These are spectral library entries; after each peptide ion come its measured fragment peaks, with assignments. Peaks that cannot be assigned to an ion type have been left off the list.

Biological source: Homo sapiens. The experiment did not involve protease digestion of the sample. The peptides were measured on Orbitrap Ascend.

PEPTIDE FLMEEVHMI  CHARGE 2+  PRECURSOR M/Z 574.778
110.071 ; intensité 16 [immonium H]
120.081 ; intensité 94 [immonium F]
132.102 ; intensité 40 [y1]
233.165 ; intensité 87 [a2]
261.160 ; intensité 34 [b2]
400.202 ; intensité 25 [y3]
444.700 ; intensité 8 [y7^2]
499.272 ; intensité 9 [y4]
628.315 ; intensité 10 [y5]
757.363 ; intensité 16 [y6]
888.397 ; intensité 100 [y7]
Est. probability: 0.99

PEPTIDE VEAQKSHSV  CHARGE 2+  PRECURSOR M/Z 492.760
201.123 ; intensité 54 [a2]
205.119 ; intensité 18 [y2]
225.099 ; intensité 15 [internal-SH]
229.118 ; intensité 63 [b2]
342.178 ; intensité 11 [y3]
378.704 ; intensité 19 [y7^2]
434.220 ; intensité 33 [b8^2]
483.749 ; intensité 40 [prec-H2O^2]
557.306 ; intensité 19 [y5]
685.359 ; intensité 22 [y6]
738.388 ; intensité 15 [y7-H2O]
756.399 ; intensité 80 [y7]
849.422 ; intensité 36 [b8-H2O]
885.448 ; intensité 100 [y8]
Est. probability: 0.99

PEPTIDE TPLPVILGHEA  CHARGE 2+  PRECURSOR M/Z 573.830
171.113 ; intensité 18 [a2]
201.087 ; intensité 8 [y2-H2O]
294.181 ; intensité 5 [b3-H2O]
312.192 ; intensité 23 [b3]
356.157 ; intensité 7 [y3]
413.180 ; intensité 9 [y4]
437.213 ; intensité 5 [internal-LGHE]
474.780 ; intensité 4 [y9^2]
526.263 ; intensité 11 [y5]
617.378 ; intensité 6 [internal-PVILGH]
639.348 ; intensité 13 [y6]
738.413 ; intensité 9 [y7]
817.457 ; intensité 5 [y8-H2O]
835.470 ; intensité 100 [y8]
948.557 ; intensité 16 [y9]
Est. probability: 0.99

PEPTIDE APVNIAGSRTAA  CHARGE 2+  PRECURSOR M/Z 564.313
141.102 ; intensité 16 [a2]
169.097 ; intensité 11 [b2]
169.134 ; intensité 7 [internal-PV-CO]
197.129 ; intensité 5 [internal-PV]
268.167 ; intensité 5 [b3]
308.160 ; intensité 4 [y7-H2O^2]
311.172 ; intensité 10 [internal-PVN]
365.183 ; intensité 4 [b4-NH3]
382.208 ; intensité 17 [b4]
418.242 ; intensité 3 [y4]
424.257 ; intensité 8 [internal-PVNI]
467.298 ; intensité 12 [a5]
478.269 ; intensité 4 [b5-NH3]
484.273 ; intensité 4 [b10^2]
495.294 ; intensité 16 [b5]
505.270 ; intensité 5 [y5]
555.804 ; intensité 8 [prec-NH3^2]
562.295 ; intensité 41 [y6]
566.329 ; intensité 4 [b6]
633.332 ; intensité 100 [y7]
746.417 ; intensité 34 [y8]
860.459 ; intensité 94 [y9]
959.528 ; intensité 49 [y10]
1038.574 ; intensité 13 [b11]
1056.582 ; intensité 34 [y11]
Est. probability: 0.99